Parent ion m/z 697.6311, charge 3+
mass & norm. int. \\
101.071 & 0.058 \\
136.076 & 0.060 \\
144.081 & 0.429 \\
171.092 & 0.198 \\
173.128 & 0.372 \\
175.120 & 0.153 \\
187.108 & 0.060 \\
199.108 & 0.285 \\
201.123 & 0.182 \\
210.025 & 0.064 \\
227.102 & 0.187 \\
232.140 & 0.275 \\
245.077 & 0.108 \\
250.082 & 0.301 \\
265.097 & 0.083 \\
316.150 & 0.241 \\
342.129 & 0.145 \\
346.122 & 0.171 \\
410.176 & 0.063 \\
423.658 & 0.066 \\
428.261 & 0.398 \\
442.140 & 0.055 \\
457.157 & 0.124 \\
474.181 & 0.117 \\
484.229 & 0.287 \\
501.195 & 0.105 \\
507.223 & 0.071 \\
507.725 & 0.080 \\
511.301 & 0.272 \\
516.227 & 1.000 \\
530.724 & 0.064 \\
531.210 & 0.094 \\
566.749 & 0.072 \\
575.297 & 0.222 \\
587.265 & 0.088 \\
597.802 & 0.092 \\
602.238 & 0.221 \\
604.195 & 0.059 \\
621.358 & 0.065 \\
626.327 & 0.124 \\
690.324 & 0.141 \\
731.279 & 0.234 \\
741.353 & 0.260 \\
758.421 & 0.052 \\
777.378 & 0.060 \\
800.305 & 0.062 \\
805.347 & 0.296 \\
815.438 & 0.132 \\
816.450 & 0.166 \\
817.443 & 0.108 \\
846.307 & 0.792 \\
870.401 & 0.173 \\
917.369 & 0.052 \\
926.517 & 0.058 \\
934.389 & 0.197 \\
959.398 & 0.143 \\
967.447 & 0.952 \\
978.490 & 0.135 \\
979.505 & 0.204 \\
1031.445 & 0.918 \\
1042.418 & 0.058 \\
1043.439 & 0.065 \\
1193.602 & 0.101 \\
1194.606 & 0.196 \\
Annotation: 175.120 (y1); 232.140 (y2); 428.261 (y4); 575.297 (y5); 690.324 (y6); 805.347 (y7); 934.389 (y8); 1031.445 (y9); 516.227 (y9++); 566.749 (y10++); 346.122 (b2); 474.181 (b3); 602.238 (b5); 731.279 (b6); 846.307 (b7); 959.398 (b8); 511.301 (y5-CH4SO); 626.327 (y6-CH4SO); 741.353 (y7-CH4SO); 870.401 (y8-CH4SO); 917.369 (y8-NH3); 967.447 (y9-CH4SO); 484.229 (y9-CH4SO++); 507.223 (y9-H2O++); 457.157 (b3-NH3); 199.108 (int(TP)); 227.102 (int(PE)); 245.077 (int(ED)); 342.129 (int(PED)); 604.195 (int(PEDDM(ox))); 101.071 (Q immonium); 507.725 (y9-H2O++ isotope)
Best hit: (fo)-WMQGAEDLTPEDDM(ox)PVGR [fairly high]
Modifications: formylation on the N-terminus and oxidation on M14
Elemental formula: C87H131N23O33S2
Calculated mass: 2089.8721 Da
Precursor error: -0.3 ppm
Matched intensity: 68%
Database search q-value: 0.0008
Residues whose order the peaks leave open: W1-M2, G4-A5, P15-V16

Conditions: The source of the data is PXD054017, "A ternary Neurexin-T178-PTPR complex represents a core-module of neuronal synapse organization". Organisms in this study: Mus musculus and Rattus norvegicus. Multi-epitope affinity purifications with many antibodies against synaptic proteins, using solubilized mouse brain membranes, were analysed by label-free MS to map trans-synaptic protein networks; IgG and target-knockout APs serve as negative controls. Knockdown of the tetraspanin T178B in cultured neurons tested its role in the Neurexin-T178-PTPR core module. Protein cleavage by trypsin.